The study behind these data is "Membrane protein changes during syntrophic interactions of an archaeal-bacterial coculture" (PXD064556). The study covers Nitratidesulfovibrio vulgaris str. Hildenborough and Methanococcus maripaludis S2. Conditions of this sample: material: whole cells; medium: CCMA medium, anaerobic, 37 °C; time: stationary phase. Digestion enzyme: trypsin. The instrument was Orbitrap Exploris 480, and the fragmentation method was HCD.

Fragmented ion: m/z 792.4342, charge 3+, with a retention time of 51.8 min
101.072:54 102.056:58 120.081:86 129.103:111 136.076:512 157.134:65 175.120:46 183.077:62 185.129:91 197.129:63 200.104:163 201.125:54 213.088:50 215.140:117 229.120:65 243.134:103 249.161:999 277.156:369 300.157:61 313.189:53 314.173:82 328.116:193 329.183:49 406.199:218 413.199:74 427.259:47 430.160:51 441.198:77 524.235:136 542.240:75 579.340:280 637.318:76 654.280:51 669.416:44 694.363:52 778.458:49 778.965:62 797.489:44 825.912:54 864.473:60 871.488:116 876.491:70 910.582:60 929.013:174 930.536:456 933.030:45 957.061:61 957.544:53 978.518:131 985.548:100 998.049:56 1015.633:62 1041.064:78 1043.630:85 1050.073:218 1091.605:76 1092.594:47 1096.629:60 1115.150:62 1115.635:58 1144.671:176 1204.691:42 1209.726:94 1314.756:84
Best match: YIELDGEGAIDAIKDKLLAQLS - 0.90
Modifications: none
Chemical formula: C106H175N25O36
Monoisotopic mass: 2374.2632 Da
Mass error: +7.4 ppm
Share of listed intensity explained: 51%
From protein: Adenylate kinase (adk, Q72AR0)
Location: 202-223
Residues the ladder does not order: Y1-I2, G6-E7, G8-I10, D11-I13, K14-S22
Fragment annotation: 101.072 (imm(Q)); 102.056 (imm(E)); 136.076 (imm(Y)); 157.134 (AI-CO internal); 185.129 (AI internal); 201.125 (y2-H2O); 215.140 (IE-CO internal); 229.120 (LD internal); 243.134 (IE internal); 249.161 (a2); 277.156 (b2); 300.157 (AID internal); 313.189 (LAQ internal); 329.183 (y3-H2O); 406.199 (b3); 778.458 (y15++); 778.965 (y15++ iso1); 871.488 (y17++); 929.013 (y18++); 985.548 (y19++); 1015.633 (y9); 1041.064 (y20-H2O++); 1050.073 (y20++); 1314.756 (y12)
Probably co-isolated: AQQADTLHVGDALTVEAEILLNGIDPGHIR, 4+, precursor 792.43. Ions: 175.120 (y1); 200.104 (b2); 579.340 (y5); 694.363 (y6); 864.473 (y8); 978.518 (y9); 1091.605 (y10); 1204.691 (y11)